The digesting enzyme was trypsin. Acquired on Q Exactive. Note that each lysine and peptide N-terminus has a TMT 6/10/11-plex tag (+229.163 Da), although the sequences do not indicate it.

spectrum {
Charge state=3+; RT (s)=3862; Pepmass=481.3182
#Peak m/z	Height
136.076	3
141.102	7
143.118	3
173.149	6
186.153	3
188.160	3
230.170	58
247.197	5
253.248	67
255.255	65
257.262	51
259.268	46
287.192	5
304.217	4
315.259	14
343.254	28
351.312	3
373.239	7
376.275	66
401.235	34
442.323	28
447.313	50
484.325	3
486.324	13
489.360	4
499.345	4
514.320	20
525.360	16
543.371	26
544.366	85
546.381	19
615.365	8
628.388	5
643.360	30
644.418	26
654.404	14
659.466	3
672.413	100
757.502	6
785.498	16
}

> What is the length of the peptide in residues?
It has 9 residues.

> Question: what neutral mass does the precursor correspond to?
Evaluating 3 × (m/z − 1.00728) gives 1440.933 Da.

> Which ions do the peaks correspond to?
376.275	y1 +K
447.313	y2 +A
544.366	y3 +P
343.254	b1 +I
442.323	b2 +V
543.371	b3 +T
672.413	b4 +E
785.498	b5 +I
525.360	b3-H2O
654.404	b4-H2O
315.259	a1
644.418	a4
757.502	a5
230.170	whole tag

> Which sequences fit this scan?
IVTEILPAK, 0.99